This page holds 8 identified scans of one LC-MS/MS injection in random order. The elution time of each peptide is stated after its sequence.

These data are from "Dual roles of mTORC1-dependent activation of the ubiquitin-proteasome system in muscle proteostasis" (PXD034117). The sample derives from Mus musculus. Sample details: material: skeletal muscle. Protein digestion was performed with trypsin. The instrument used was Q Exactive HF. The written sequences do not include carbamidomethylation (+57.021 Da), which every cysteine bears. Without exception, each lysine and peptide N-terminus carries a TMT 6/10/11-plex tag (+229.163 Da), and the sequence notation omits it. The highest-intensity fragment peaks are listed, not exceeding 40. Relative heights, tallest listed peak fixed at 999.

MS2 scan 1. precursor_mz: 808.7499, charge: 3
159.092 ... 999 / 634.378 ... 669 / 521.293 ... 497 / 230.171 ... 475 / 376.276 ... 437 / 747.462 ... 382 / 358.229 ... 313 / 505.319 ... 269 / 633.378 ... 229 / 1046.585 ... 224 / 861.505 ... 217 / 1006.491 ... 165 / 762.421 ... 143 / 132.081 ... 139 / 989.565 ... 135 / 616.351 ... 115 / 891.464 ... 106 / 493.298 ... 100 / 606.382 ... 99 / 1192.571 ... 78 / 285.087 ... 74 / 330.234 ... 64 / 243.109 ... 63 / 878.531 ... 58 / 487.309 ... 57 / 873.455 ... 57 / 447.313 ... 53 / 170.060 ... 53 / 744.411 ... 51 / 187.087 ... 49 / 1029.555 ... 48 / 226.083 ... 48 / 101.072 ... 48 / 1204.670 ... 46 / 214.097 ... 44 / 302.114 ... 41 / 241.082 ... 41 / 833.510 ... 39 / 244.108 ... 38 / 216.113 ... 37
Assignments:
m/z 376.276: y1 +K
m/z 505.319: y2 +E
m/z 633.378: y3 +Q
m/z 762.421: y4 +E
m/z 891.464: y5 +E
m/z 1006.491: y6 +D
m/z 1192.571: y7 +W
m/z 358.229: b1 +Q
m/z 521.293: b2 +Y
m/z 634.378: b3 +L
m/z 747.462: b4 +L
m/z 861.505: b5 +N
m/z 989.565: b6 +Q
m/z 1046.585: b7 +G
m/z 487.309: y2-H2O
m/z 616.351: y3-NH3
m/z 744.411: y4-H2O
m/z 873.455: y5-H2O
m/z 1029.555: b7-NH3
m/z 330.234: a1
m/z 493.298: a2
m/z 606.382: a3
m/z 833.510: a5
m/z 216.113: internal GW-CO
m/z 243.109: internal NQ
m/z 244.108: internal GW
m/z 302.114: internal WD
m/z 101.072: immonium Q
m/z 159.092: immonium W
m/z 230.171: cleaved tag
Suggested sequence: QYLLNQGWWDEEQEK
Estimated probability: 99%
Eluted at 73.9 min

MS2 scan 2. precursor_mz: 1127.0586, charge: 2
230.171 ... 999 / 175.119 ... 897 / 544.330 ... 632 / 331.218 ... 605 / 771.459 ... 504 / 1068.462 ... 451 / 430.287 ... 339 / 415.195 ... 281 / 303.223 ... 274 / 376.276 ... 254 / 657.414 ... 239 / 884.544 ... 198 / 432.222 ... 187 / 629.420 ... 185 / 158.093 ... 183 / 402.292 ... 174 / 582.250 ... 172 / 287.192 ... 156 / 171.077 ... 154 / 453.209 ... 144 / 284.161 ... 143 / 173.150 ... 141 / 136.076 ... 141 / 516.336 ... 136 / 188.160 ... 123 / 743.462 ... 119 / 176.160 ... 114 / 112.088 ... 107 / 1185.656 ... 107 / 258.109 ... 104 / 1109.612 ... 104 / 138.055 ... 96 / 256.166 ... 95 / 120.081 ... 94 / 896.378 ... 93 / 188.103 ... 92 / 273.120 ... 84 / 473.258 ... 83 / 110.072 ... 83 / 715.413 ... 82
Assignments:
m/z 175.119: y1 +R
m/z 453.209: y3 +YD
m/z 582.250: y4 +E
m/z 896.378: y7 +GQE
m/z 1068.462: y9 +TA
m/z 331.218: b1 +T
m/z 430.287: b2 +V
m/z 544.330: b3 +N
m/z 657.414: b4 +L
m/z 771.459: b5 +N
m/z 884.544: b6 +L
m/z 1185.656: b8 +WD
m/z 158.093: y1-NH3
m/z 273.120: y2-NH3
m/z 303.223: a1
m/z 402.292: a2
m/z 516.336: a3
m/z 629.420: a4
m/z 743.462: a5
m/z 258.109: internal QE
m/z 112.088: immonium R-NH3
m/z 136.076: immonium Y
m/z 230.171: cleaved tag
Suggested sequence: TVNLNLWDTAGQEEYDR
Estimated probability: 99%
Eluted at 71.9 min

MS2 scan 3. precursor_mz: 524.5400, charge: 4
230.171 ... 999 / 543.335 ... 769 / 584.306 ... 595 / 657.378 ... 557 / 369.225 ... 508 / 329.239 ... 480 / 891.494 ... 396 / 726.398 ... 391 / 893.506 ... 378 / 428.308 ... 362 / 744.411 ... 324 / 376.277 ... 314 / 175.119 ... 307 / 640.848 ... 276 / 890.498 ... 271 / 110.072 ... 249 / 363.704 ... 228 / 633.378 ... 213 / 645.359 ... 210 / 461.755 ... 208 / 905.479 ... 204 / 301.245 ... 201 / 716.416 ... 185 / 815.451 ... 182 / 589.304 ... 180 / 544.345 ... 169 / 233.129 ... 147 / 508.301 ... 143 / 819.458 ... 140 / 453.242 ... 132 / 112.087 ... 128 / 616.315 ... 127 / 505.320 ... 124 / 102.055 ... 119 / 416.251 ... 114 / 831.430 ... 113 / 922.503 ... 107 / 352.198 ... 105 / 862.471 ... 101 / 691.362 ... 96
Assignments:
m/z 175.119: y1 +R
m/z 369.225: y3 +PP
m/z 922.503: y7
m/z 461.755: y7^2+
m/z 584.306: y10^2+ +GST
m/z 640.848: y11^2+ +L
m/z 329.239: b1 +V
m/z 428.308: b2 +V
m/z 543.335: b3 +D
m/z 657.378: b4 +N
m/z 744.411: b5 +S
m/z 815.451: b6 +A
m/z 352.198: y3-NH3
m/z 508.301: y4-NH3
m/z 645.359: y5-NH3
m/z 905.479: y7-NH3
m/z 453.242: y7-NH3^2+
m/z 726.398: b5-H2O
m/z 301.245: a1
m/z 716.416: a5
m/z 110.072: immonium H
m/z 112.087: immonium R-NH3
m/z 230.171: cleaved tag
Suggested sequence: VVDNSALGSTPYHRPPR
Estimated probability: 99%
Eluted at 30.4 min

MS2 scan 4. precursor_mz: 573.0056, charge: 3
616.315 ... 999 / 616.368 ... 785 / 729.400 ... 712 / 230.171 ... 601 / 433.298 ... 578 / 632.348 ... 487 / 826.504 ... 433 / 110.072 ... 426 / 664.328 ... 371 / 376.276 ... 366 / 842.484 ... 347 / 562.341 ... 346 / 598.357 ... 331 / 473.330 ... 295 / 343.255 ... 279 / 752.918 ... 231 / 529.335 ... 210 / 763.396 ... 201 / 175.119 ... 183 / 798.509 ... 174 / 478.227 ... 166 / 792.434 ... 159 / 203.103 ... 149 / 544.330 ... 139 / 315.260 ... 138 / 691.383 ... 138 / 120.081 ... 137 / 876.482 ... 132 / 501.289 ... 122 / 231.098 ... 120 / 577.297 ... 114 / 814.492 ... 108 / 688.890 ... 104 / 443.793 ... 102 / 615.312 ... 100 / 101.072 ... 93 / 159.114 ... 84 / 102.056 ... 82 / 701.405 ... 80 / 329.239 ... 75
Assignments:
m/z 376.276: y1 +K
m/z 433.298: y2 +G
m/z 562.341: y3 +E
m/z 691.383: y4 +E
m/z 792.434: y5 +T
m/z 343.255: b1 +I
m/z 529.335: b2 +W
m/z 616.368: b3 +S
m/z 826.504: b5 +PL
m/z 544.330: y3-H2O
m/z 598.357: b3-H2O
m/z 315.260: a1
m/z 798.509: a5
m/z 102.056: immonium E
m/z 230.171: cleaved tag
Suggested sequence: IWSPLVTEEGK
Estimated probability: 99%
Apparently also in the isolation window: VGDDLILVSVSSER, 3+, precursor 573.33. Ions: y1 175.119, y4 478.227, b3 501.289, y5 577.297, b4 616.315, y6 664.328, b5 729.400, y7 763.396, b6 842.484, y8 876.482
Eluted at 68.8 min

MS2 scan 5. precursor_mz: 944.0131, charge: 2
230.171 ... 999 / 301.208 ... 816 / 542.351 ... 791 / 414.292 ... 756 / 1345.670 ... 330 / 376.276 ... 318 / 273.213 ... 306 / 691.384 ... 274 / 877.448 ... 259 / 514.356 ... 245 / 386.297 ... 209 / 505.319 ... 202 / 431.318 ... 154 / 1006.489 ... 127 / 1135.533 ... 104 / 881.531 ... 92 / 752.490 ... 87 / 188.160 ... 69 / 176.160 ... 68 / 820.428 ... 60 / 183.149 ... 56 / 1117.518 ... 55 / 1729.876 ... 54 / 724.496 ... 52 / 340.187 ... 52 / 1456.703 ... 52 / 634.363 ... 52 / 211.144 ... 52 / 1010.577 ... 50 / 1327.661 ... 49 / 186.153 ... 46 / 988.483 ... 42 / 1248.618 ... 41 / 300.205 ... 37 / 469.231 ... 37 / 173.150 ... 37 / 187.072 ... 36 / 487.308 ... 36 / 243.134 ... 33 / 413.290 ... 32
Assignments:
m/z 376.276: y1 +K
m/z 505.319: y2 +E
m/z 634.363: y3 +E
m/z 691.384: y4 +G
m/z 820.428: y5 +E
m/z 877.448: y6 +G
m/z 1006.489: y7 +E
m/z 1135.533: y8 +E
m/z 1248.618: y9 +L
m/z 1345.670: y10 +P
m/z 301.208: b1 +A
m/z 414.292: b2 +L
m/z 542.351: b3 +Q
m/z 752.490: b5 +PL
m/z 881.531: b6 +E
m/z 1010.577: b7 +E
m/z 487.308: y2-H2O
m/z 988.483: y7-H2O
m/z 1117.518: y8-H2O
m/z 1327.661: y10-H2O
m/z 1456.703: y11-NH3
m/z 273.213: a1
m/z 386.297: a2
m/z 514.356: a3
m/z 724.496: a5
m/z 183.149: internal PL-CO
m/z 187.072: internal EG
m/z 211.144: internal PL
m/z 243.134: internal LE
m/z 340.187: internal PLE
m/z 469.231: internal PLEE
m/z 230.171: cleaved tag
Suggested sequence: ALQPLEEGEGEEK
Estimated probability: 99%
Eluted at 47.0 min

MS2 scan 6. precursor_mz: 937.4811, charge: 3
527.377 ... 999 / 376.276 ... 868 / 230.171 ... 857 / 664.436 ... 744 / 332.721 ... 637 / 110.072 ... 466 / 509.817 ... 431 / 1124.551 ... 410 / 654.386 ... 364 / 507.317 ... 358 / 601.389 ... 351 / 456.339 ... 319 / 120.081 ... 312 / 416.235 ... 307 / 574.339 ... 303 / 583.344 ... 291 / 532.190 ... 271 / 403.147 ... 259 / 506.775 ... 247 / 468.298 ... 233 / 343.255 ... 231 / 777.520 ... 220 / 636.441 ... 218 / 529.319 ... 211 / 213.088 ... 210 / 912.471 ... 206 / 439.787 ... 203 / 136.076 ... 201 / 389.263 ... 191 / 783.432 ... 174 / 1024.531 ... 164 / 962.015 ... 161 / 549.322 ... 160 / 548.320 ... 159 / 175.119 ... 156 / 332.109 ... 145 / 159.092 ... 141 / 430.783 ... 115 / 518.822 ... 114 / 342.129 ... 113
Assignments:
m/z 376.276: y1 +K
m/z 507.317: y2 +M
m/z 654.386: y3 +F
m/z 783.432: y4 +E
m/z 912.471: y5 +E
m/z 1124.551: y7 +PD
m/z 343.255: b1 +I
m/z 456.339: b2 +L
m/z 527.377: b3 +A
m/z 664.436: b4 +H
m/z 332.721: b4^2+
m/z 777.520: b5 +L
m/z 389.263: b5^2+
m/z 439.787: b6^2+ +T
m/z 468.298: b7^2+ +G
m/z 518.822: b8^2+ +T
m/z 583.344: b9^2+ +E
m/z 430.783: b6-H2O^2+
m/z 509.817: b8-H2O^2+
m/z 574.339: b9-H2O^2+
m/z 636.441: a4
m/z 213.088: internal DP
m/z 342.129: internal PDE
m/z 110.072: immonium H
m/z 120.081: immonium F
m/z 230.171: cleaved tag
Suggested sequence: ILAHLTGTEFMQDPDEEFMK
Estimated probability: 99%
Eluted at 83.2 min

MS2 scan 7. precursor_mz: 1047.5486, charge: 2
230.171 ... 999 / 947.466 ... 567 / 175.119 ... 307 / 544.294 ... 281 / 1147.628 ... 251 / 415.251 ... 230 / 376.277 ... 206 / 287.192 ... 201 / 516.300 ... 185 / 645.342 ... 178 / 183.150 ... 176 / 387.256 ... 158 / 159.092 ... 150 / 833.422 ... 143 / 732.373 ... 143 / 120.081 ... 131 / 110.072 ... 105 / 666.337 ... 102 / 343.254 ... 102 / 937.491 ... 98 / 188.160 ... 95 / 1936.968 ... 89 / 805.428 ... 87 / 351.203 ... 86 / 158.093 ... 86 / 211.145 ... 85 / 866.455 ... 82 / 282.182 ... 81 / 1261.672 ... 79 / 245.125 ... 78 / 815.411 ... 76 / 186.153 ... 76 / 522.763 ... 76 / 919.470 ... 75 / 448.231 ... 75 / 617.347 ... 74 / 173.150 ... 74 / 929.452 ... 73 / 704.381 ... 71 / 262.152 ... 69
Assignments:
m/z 175.119: y1 +R
m/z 262.152: y2 +S
m/z 448.231: y3 +W
m/z 666.337: y5 +FA
m/z 866.455: y7 +SI
m/z 937.491: y8 +A
m/z 1147.628: y10 +PI
m/z 1261.672: y11 +N
m/z 287.192: b1 +G
m/z 415.251: b2 +Q
m/z 544.294: b3 +E
m/z 645.342: b4 +T
m/z 732.373: b5 +S
m/z 833.422: b6 +T
m/z 947.466: b7 +N
m/z 158.093: y1-NH3
m/z 245.125: y2-NH3
m/z 815.411: b6-H2O
m/z 929.452: b7-H2O
m/z 387.256: a2
m/z 516.300: a3
m/z 617.347: a4
m/z 704.381: a5
m/z 805.428: a6
m/z 919.470: a7
m/z 183.150: internal PI-CO
m/z 211.145: internal PI
m/z 282.182: internal PIA
m/z 120.081: immonium F
m/z 159.092: immonium W
m/z 230.171: cleaved tag
Suggested sequence: GQETSTNPIASIFAWSR
Estimated probability: 99%
Eluted at 87.1 min

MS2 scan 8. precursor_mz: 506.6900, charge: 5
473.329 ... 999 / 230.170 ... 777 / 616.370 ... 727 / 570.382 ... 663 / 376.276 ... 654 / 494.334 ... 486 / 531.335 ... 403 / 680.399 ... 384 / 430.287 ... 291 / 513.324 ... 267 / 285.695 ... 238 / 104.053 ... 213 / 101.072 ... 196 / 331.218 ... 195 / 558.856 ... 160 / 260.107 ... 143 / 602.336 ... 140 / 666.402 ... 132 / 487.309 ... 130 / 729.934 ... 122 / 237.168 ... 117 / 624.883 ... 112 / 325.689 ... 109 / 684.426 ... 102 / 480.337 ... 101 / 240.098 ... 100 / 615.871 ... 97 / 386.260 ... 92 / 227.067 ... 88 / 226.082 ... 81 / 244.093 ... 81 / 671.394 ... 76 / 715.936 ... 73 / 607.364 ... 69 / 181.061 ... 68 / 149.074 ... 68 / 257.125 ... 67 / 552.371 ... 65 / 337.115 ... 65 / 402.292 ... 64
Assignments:
m/z 376.276: y1 +K
m/z 473.329: y2 +P
m/z 237.168: y2^2+
m/z 570.382: y3 +P
m/z 285.695: y3^2+
m/z 684.426: y4 +N
m/z 331.218: b1 +T
m/z 430.287: b2 +V
m/z 531.335: b3 +T
m/z 494.334: b5^2+ +VK
m/z 558.856: b6^2+ +E
m/z 616.370: b7^2+ +D
m/z 680.399: b8^2+ +Q
m/z 729.934: b9^2+ +V
m/z 552.371: y3-H2O
m/z 513.324: b3-H2O
m/z 607.364: b7-H2O^2+
m/z 671.394: b8-H2O^2+
m/z 402.292: a2
m/z 244.093: internal DQ
m/z 257.125: internal QQ
m/z 260.107: internal MQ
m/z 487.309: internal KE
m/z 602.336: internal KED
m/z 101.072: immonium Q
m/z 104.053: immonium M
m/z 230.170: cleaved tag
Suggested sequence: TVTVKEDQVMQQNPPK
Estimated probability: 90%
Eluted at 45.5 min